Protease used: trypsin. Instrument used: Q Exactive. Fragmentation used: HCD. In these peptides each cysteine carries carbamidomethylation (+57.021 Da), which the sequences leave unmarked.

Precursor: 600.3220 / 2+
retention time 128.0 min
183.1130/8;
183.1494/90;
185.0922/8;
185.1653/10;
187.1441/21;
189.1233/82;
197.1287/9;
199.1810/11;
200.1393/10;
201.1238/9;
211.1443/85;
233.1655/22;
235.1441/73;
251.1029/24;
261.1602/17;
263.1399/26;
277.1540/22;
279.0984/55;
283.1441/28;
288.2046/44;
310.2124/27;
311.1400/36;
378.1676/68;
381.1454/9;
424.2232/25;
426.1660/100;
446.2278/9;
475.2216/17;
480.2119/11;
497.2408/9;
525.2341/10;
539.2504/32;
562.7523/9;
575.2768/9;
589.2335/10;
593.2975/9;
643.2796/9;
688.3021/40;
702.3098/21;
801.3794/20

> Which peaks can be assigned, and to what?
m/z 189.1233: y2
m/z 235.1441: a2
m/z 263.1399: b2
m/z 310.2124: internal PIV
m/z 378.1676: b3
m/z 424.2232: internal YFL
m/z 426.1660: internal DYF
m/z 525.2341: internal VDYF
m/z 539.2504: internal DYFL
m/z 688.3021: b5
m/z 801.3794: b6

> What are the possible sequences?
1) YVDYFLPIVA [very high]

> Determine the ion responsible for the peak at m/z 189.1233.
Assignment for m/z 189.1233: y2, i.e. the last 2 residues (VA), charge 1+.

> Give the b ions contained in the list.
b2, b3, b5 and b6.

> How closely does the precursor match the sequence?
The expected m/z is 600.3210, making the error +1.7 ppm.

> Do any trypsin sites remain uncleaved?
Zero missed sites.